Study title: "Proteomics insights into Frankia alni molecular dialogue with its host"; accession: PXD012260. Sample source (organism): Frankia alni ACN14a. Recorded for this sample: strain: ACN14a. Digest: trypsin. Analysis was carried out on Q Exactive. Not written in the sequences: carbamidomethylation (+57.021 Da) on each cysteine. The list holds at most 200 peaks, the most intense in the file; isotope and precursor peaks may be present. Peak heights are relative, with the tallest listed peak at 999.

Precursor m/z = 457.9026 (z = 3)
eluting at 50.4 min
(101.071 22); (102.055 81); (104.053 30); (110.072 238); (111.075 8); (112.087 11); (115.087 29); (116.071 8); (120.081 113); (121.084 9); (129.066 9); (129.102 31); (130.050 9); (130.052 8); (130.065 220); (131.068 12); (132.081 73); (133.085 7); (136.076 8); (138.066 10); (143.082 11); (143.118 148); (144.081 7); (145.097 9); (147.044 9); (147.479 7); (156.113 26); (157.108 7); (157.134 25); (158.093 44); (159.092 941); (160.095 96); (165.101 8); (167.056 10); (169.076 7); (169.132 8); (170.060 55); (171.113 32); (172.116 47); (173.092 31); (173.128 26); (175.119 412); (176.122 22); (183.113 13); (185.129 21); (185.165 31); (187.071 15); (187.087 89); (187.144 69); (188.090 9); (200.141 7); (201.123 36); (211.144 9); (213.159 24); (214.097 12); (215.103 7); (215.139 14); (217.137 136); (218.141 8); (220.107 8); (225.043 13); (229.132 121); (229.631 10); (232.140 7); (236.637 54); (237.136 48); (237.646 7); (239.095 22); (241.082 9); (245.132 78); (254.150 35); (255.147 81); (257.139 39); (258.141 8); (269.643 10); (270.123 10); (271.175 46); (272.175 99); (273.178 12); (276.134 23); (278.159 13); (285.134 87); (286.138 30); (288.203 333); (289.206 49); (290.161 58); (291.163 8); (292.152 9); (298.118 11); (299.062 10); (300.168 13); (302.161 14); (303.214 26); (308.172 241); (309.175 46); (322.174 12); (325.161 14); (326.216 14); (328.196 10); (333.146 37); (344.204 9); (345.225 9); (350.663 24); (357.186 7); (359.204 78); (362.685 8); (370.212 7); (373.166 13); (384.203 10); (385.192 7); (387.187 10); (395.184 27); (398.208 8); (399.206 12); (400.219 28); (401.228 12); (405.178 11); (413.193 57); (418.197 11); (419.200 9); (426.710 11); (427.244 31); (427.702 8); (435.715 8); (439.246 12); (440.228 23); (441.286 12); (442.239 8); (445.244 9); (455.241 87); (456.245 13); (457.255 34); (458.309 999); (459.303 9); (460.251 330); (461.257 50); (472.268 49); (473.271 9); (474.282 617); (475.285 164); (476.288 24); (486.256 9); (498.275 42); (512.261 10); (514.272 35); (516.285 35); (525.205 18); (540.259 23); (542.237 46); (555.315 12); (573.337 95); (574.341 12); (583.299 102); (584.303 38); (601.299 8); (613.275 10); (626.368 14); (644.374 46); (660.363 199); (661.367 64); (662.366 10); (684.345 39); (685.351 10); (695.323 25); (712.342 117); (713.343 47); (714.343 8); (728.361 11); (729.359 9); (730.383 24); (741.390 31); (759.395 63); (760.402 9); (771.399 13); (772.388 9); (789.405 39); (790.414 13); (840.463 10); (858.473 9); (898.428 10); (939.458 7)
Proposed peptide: AVHFQEWWLR 99%
Calculated monoisotopic mass: 1370.6884 Da
Source protein: 2-phospho-L-lactate transferase (FRAAL1260, Q0RR99)
Position in protein: 157-166
Species: Frankia alni
Precursor neutral mass: 1370.686 Da
Residues whose order the peaks leave open: A1-V2
Identified fragments: Q immonium = 101.071, E immonium = 102.055, H immonium = 110.072, H immonium isotope = 111.075, R-NH3 immonium = 112.087, F immonium = 120.081, F immonium isotope = 121.084, a2 = 143.118, y1-H2O = 157.108, y1-NH3 = 158.093, W immonium = 159.092, W immonium isotope = 160.095, b2 = 171.113, y1 = 175.119, y1 isotope = 176.122, y3-NH3++ = 229.132, y3-NH3++ isotope = 229.631, int(VH) = 237.136, y3++ = 237.646, int(HF-CO) = 257.139, int(HF-CO) isotope = 258.141, y2-NH3 = 271.175, int(FQ) = 276.134, int(HF) = 285.134, int(HF) isotope = 286.138, y2 = 288.203, y2 isotope = 289.206, b3-H2O = 290.161, b3-H2O isotope = 291.163, b5++ = 292.152, b3 = 308.172, b3 isotope = 309.175, y4-NH3++ = 322.174, int(WW) = 373.166, int(VHF) = 384.203, int(FQE) = 405.178, int(HFQ) = 413.193, a4 = 427.244, b4 = 455.241, b4 isotope = 456.245, y3 = 474.282, y3 isotope = 475.285, y3 2nd isotope = 476.288, int(VHFQ) = 512.261, int(HFQE) = 542.237, b5 = 583.299, b5 isotope = 584.303, y8++ = 601.299, y4 = 660.363, y4 isotope = 661.367, y4 2nd isotope = 662.366, a6 = 684.345, a6 isotope = 685.351, b6 = 712.342, b6 isotope = 713.343, b6 2nd isotope = 714.343, y5-H2O = 771.399, y5 = 789.405, y5 isotope = 790.414, b7 = 898.428